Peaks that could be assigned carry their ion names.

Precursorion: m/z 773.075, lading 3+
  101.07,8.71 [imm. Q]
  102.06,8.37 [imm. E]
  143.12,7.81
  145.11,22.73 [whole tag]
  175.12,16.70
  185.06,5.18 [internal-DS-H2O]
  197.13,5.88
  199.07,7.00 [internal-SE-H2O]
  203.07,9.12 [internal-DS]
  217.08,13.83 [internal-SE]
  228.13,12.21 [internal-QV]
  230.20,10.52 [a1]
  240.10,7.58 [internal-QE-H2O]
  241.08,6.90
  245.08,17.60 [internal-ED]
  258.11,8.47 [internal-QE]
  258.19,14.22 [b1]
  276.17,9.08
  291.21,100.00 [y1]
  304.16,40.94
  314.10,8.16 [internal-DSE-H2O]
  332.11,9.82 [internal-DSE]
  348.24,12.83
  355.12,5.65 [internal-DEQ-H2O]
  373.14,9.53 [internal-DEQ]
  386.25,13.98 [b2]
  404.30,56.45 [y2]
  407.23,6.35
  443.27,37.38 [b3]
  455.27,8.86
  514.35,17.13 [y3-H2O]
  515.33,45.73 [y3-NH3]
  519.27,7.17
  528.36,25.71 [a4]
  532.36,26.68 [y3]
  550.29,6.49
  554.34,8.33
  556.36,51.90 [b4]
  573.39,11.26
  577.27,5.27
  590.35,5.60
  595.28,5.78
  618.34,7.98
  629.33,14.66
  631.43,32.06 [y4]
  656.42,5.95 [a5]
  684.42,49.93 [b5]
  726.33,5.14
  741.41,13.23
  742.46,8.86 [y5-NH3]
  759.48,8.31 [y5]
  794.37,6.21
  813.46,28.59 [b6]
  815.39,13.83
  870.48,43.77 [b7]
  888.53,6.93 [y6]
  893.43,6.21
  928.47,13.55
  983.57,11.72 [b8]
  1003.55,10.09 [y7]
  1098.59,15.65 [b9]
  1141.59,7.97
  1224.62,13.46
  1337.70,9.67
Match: [iTRAQ4plex]-LQGLQEGLDSEDEQVQIK[iTRAQ4plex], 0.99
Modified residues: an iTRAQ 4-plex tag on the N-terminus and an iTRAQ 4-plex tag on K18
Molecular formula: C93[13C]6H165N25[15N]2O36
Matched intensity: 74%
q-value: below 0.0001
Species: Mus musculus
Precursor neutral mass: 2316.203 Da

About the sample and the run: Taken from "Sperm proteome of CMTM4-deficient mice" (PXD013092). Origin (species): Mus musculus. Sample details: material: sperm; itraq mix: Cmtm4 knockout and wild type. Protease: trypsin. Source instrument: Q Exactive.